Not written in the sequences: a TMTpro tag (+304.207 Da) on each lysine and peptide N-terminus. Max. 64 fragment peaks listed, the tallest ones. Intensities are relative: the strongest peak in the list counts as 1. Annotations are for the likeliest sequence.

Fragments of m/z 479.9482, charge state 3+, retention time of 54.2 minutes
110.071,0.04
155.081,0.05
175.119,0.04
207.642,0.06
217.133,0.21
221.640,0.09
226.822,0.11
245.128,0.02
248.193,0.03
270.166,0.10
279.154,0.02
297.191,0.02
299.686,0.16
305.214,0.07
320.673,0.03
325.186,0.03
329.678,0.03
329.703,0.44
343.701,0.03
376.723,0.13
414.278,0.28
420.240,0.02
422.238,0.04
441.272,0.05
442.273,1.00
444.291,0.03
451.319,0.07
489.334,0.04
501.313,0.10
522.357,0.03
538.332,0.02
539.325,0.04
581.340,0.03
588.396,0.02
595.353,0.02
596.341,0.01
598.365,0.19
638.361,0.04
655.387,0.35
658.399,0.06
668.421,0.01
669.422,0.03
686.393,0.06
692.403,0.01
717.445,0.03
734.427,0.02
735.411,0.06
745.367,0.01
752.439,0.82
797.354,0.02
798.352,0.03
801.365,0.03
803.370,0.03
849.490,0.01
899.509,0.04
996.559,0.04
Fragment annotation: 110.071 (imm(H)); 155.081 (int PG); 175.119 (y1); 217.133 (int PF-CO); 221.640 (b1²⁺); 245.128 (int PF); 270.166 (b2²⁺); 299.686 (y6²⁺); 305.214 (intact tag); 325.186 (int GPGL); 343.701 (b3²⁺); 376.723 (y8²⁺); 414.278 (a1); 422.238 (int PGPGL); 442.273 (b1); 444.291 (y4); 501.313 (y5); 539.325 (b2); 581.340 (y6-NH3); 598.365 (y6); 638.361 (y7-NH3); 655.387 (y7); 658.399 (a3); 686.393 (b3); 735.411 (y8-NH3); 752.439 (y8); 899.509 (y9); 996.559 (y10)
Possible peptides: {"HPFPGPGLGVR": "99%"}
Monoisotopic mass: 1436.8213 Da | Cleavages seen: 8 of 10 | Order not shown by the fragments: L8-V10

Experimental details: The proteins had been digested by trypsin. Instrument of acquisition: Orbitrap Fusion Lumos.